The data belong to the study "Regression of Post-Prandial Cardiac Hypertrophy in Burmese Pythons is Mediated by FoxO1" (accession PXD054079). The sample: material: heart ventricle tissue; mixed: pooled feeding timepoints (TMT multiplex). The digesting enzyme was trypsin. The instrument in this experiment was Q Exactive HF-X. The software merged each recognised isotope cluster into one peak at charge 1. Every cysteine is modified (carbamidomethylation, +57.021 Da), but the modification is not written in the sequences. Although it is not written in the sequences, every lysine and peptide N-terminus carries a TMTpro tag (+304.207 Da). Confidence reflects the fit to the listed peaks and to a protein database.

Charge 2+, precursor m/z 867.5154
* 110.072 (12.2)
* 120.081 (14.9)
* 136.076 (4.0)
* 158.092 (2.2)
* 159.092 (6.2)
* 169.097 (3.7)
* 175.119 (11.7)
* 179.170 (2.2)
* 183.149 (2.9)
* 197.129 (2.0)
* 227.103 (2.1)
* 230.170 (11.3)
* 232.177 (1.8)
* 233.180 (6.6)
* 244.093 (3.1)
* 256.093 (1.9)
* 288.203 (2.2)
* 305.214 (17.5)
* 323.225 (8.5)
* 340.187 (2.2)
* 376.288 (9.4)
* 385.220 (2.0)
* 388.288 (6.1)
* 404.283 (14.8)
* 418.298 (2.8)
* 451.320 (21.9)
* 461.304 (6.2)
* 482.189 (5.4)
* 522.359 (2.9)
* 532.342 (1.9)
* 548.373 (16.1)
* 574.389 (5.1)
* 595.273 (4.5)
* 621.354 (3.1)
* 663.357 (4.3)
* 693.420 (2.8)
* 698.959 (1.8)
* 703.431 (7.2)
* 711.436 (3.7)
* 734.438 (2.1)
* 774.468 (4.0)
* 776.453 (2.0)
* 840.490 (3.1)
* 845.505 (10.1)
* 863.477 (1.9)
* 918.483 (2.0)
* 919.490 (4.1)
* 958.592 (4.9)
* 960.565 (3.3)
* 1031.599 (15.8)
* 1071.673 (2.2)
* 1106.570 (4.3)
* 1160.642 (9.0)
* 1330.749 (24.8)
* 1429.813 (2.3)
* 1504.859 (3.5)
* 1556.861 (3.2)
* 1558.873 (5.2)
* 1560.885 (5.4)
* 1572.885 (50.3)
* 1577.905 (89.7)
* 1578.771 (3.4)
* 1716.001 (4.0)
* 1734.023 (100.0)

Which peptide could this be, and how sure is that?
- VGIEAALINFNLR (prob. 0.99)

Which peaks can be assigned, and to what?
{"F immonium": 120.081, "y1-NH3": 158.092, "y1": 175.119, "y2": 288.203, "cleaved tag": 305.214, "a1": 376.288, "y3-NH3": 385.220, "b1": 404.283, "b2": 461.304, "b3": 574.389, "y5": 663.357, "b4": 703.431, "b5": 774.468, "b6": 845.505, "b7": 958.592, "y8": 960.565, "y9": 1031.599, "b8": 1071.673, "y10": 1160.642, "y12": 1330.749, "b11-NH3": 1429.813, "precursor": 1734.023}